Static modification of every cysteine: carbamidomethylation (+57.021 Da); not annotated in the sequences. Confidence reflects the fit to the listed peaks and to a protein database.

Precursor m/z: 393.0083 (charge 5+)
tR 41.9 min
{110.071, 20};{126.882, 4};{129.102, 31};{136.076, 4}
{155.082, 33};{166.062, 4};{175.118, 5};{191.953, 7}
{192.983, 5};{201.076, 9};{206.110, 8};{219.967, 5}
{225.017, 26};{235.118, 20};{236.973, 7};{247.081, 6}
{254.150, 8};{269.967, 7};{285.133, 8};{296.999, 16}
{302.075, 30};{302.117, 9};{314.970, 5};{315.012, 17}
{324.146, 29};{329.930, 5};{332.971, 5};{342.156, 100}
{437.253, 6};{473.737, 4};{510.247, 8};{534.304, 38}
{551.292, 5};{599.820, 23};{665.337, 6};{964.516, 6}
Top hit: HFGPAPGVPHSNTKPYVR
Confidence: almost certain
Could also be: n/a
Elemental formula: C90H133N27O23 | Bonds covered: 9 of 17 | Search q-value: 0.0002 | Neutral mass: 1960.005 Da | Order taken from the database: H1-F2, P4-A5, P6-V8, S11-K14, Y16-V17
Ions assigned:
b3	342.156
y4	534.304
internal GP	155.082
b3-H2O	324.146
y10++	599.820
Imm-H	110.071
internal PH	235.118
internal PGV	254.150
b2	285.133
b5	510.247
internal PHSNTK	665.337
y8	964.516
y3	437.253
y9++	551.292
y1	175.118
Imm-Y	136.076

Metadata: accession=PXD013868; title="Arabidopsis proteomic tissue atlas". The biological source of the sample is Arabidopsis thaliana. Recorded for this sample: strain: Columbia-0; genotype: wild type. Proteolysis was carried out with trypsin. The spectra come from Q Exactive HF, and fragmentation was by HCD.